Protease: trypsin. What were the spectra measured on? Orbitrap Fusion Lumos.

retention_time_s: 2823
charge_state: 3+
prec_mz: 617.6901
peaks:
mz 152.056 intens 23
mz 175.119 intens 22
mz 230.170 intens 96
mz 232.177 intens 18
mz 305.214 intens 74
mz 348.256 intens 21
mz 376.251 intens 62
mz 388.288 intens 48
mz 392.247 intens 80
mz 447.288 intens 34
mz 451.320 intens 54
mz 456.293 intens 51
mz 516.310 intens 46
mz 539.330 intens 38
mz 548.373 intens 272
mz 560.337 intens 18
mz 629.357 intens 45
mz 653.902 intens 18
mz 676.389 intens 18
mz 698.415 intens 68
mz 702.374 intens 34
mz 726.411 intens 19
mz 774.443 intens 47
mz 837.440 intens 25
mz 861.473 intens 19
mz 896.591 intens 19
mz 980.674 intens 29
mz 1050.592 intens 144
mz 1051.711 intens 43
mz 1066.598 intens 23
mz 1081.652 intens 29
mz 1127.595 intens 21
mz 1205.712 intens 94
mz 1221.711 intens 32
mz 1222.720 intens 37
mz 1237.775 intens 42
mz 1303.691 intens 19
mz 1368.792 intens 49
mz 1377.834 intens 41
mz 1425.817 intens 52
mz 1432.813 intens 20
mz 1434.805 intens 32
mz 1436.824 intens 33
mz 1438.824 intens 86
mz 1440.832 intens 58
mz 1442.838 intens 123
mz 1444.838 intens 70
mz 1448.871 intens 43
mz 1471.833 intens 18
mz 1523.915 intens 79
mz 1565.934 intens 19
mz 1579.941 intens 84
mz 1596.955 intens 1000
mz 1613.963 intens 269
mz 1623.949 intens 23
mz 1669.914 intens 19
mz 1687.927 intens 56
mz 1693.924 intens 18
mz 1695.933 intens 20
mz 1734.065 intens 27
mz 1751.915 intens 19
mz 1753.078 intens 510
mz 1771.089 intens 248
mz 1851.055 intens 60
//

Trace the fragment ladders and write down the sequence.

For the precursor at m/z 617.6901 in charge state 3+, the neutral mass is 1850.048 Da.

y ions, from the C-terminus, starting at water plus a proton (19.018):
y1 451.320: +432.302 = K(+304.21)
y2 548.373: +97.053 = P
y3 980.674: +432.301 = K(+304.21)
y4 1051.711: +71.037 = A
y? 1237.775: +186.064 = a gap consistent with W, or A + D, or E + G
Spacing between the final y ion and MH+: 613.28 = a gap (residues unknown)

The b series is read from the N-terminus and starts from a proton (1.007):
b1 376.251: +375.244 = A with the terminal +304.21
b2 447.288: +71.037 = A
b? 1303.691: +856.403 = a gap (residues unknown)
MH+ - H2O - last b ion: 529.35 = a gap consistent with K(+304.21) + P

Across the two ladders, b 447.288 to the complement of y 1237.775: 167.00 = S(+79.97)

The steps fix [TMTpro]-AAS[Phospho][186.064 Da]AK[TMTpro]PK[TMTpro], where a mass stands for residues that they leave open.

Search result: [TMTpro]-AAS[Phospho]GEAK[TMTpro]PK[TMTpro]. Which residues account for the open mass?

Gap 186.064 -> GE (186.064)
The peptide's calculated mass is 1850.048 Da.

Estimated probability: 99%
Annotated peaks: y2 (548.373) | b7-H3PO4 (1205.712) | tag ion (305.214) | b1 (376.251) | parent (1851.055) | y1 (451.320) | b3-H3PO4 (516.310) | y4 (1051.711) | y6 (1237.775) | y8-H3PO4 (1377.834) | b5-H3PO4 (702.374) | b2 (447.288) | y3 (980.674) | a1 (348.256) | b7 (1303.691) | y7-H3PO4++ (653.902)